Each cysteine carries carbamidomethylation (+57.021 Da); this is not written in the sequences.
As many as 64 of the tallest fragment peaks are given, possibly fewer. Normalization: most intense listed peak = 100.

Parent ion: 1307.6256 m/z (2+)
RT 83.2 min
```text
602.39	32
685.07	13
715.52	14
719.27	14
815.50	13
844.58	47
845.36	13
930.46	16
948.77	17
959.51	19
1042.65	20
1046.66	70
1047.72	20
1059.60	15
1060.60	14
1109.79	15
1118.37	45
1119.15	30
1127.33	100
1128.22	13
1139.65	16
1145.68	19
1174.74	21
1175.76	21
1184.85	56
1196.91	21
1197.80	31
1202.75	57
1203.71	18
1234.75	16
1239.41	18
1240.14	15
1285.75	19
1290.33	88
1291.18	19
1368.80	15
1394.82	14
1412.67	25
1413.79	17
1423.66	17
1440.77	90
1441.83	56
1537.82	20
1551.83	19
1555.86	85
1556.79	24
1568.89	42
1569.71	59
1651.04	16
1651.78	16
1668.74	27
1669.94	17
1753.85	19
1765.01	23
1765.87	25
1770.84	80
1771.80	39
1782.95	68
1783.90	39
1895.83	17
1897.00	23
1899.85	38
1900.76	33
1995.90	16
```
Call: FVDNNEINIDHTGVSDELGGQGVGK (prob. 99%)
Modified residues: none
Mass error: +2.3 ppm
Intensity explained: 74%
Bond coverage: 14 of 24
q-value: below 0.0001
Organism: Staphylococcus aureus
Fragment assignments: {"602.39": "y_7", "715.52": "y_8", "719.27": "b_6", "815.50": "b_7-NH3", "844.58": "y_9", "948.77": "y_19 2+", "959.51": "y_10", "1042.65": "b_9-NH3", "1046.66": "y_11", "1047.72": "y_11 iso1", "1059.60": "b_9", "1127.33": "y_22 2+", "1145.68": "y_12", "1174.74": "b_10", "1184.85": "y_23 2+", "1202.75": "y_13", "1203.71": "y_13 iso1", "1285.75": "y_14-H2O", "1394.82": "b_12-H2O", "1412.67": "b_12", "1413.79": "b_12 iso1", "1423.66": "y_15-NH3", "1440.77": "y_15", "1441.83": "y_15 iso1", "1537.82": "y_16-H2O", "1551.83": "b_14-NH3", "1555.86": "y_16", "1556.79": "y_16 iso1", "1568.89": "b_14", "1651.78": "y_17-NH3", "1668.74": "y_17", "1753.85": "b_16-NH3", "1765.01": "y_18-H2O", "1765.87": "y_18-H2O iso1", "1770.84": "b_16", "1771.80": "b_16 iso1", "1782.95": "y_18", "1783.90": "y_18 iso1", "1895.83": "y_19", "1897.00": "y_19 iso1", "1899.85": "b_17", "1900.76": "b_17 iso1", "1995.90": "b_18-NH3"}

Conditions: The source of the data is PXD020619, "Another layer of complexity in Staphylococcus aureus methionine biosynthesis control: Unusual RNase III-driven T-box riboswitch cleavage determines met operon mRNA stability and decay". Sample species: Staphylococcus aureus subsp. aureus str. Newman. Conditions of this sample: strain: Newman; material: cells; medium: chemically defined medium without methionine; treatment: methionine addition after methionine deprivation; dose: 10 mM methionine; time: 240 min after methionine addition; method: Orbitrap Elite, label-free. The proteins were cleaved with trypsin. Fragmentation used: CID. Fragment masses are of low resolution, good to about 0.5 m/z.